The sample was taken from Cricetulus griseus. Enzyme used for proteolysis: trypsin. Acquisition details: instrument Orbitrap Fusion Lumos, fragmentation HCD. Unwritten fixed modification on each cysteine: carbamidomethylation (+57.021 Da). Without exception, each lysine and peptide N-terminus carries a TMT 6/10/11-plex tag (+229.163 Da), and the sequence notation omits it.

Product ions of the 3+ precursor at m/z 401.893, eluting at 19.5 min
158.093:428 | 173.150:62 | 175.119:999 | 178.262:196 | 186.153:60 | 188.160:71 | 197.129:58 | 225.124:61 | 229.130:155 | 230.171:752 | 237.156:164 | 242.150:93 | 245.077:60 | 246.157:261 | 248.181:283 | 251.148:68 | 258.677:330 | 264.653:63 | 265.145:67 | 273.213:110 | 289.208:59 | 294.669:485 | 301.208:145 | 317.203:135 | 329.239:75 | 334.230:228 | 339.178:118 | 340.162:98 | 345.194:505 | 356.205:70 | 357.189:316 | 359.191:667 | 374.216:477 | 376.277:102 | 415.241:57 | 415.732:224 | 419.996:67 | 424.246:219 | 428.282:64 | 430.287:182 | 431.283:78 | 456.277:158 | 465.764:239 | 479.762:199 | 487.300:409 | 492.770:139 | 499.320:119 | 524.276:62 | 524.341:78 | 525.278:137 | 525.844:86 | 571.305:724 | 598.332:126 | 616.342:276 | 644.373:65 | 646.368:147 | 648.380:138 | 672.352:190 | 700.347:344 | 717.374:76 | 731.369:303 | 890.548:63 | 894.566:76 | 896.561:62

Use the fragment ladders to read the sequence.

The neutral mass is 1202.657 Da for the 3+ precursor at m/z 401.893.

y series, read from the C-terminus, starting from water plus a proton (19.018):
y1 175.119: +156.101 = R
y2 246.157: +71.038 = A
y3 374.216: +128.059 = Q
y4 487.300: +113.084 = L/I
y5 616.342: +129.042 = E
y6 731.369: +115.027 = D
End of the y ladder to MH+: 472.30 = a gap that could be R + S, after taking off the terminal +229.16

b series read N-terminus first; origin at a proton (1.007):
b1 317.203: +316.196 = S with the terminal +229.16
b(n) 717.374: +400.171 = unidentified residues

b 317.203 plus y 731.369 differs from the neutral mass plus two protons by 156.10 = R

Result: SRDELQAR, 1202.657 Da (calculated). The steps do not tell L from I, so the letters chosen there are not shown by the ladders.

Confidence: 0.99
Labelled peaks:
  158.093 y1-17
  175.119 y1
  229.130 y2-17
  230.171 tag ion
  237.156 b2^2
  242.150 int(LQ)
  245.077 int(DE)
  246.157 y2
  289.208 a1
  294.669 b3^2
  317.203 b1
  356.205 y3-18
  357.189 y3-17
  359.191 b4^2
  374.216 y3
  415.732 b5^2
  456.277 b2-17
  479.762 b6^2
  487.300 y4
  571.305 b3-17
  598.332 y5-18
  616.342 y5
  700.347 b4-17
  717.374 b4
  731.369 y6